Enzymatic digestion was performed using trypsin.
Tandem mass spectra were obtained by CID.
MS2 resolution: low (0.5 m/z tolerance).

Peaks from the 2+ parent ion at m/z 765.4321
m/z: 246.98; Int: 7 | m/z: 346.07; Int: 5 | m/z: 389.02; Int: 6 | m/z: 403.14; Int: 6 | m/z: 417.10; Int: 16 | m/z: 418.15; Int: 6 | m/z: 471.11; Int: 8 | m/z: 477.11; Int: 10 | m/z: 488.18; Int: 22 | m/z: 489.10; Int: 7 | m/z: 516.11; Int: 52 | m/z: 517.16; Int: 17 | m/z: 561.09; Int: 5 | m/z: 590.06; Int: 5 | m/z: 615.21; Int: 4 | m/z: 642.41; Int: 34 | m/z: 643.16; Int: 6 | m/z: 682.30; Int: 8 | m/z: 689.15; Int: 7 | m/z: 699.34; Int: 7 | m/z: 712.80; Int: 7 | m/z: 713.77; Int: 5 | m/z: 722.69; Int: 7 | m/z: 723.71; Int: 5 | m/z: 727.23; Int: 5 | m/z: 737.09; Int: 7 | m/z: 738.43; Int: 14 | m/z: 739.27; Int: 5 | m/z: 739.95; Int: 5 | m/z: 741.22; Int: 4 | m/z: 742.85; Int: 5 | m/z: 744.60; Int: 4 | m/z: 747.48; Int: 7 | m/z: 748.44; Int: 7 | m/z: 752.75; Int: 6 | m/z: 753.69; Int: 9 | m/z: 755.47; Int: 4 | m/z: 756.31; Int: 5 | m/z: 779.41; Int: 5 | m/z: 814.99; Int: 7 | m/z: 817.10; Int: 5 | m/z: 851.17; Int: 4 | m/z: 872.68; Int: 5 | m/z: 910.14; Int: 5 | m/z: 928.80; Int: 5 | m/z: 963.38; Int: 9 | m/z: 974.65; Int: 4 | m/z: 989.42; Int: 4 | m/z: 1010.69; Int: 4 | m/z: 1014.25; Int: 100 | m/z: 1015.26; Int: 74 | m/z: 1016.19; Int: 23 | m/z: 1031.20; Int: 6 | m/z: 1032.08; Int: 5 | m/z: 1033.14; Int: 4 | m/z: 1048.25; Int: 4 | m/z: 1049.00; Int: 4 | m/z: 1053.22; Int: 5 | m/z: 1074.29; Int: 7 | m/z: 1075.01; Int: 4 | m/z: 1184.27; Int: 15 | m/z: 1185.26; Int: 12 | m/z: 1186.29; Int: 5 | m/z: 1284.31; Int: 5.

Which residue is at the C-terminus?
Lysine (K)

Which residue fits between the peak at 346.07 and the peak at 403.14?
The distance between the peaks is 57.07, which fits the residue mass of glycine (G), 57.02.

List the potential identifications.
VFVGLPLDVLSEGGK - secure

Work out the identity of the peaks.
477.11 y5, 590.06 y6 +L, 689.15 y7 +V, 1014.25 y10 +PLD, 1184.27 y12 +GL, 642.41 y13++ +V, 246.98 b2 +VF, 346.07 b3 +V, 403.14 b4 +G, 516.11 b5 +L, 488.18 a5, 756.31 p-H2O++, 517.16 b5 M+1, 1015.26 y10 M+1, 1185.26 y12 M+1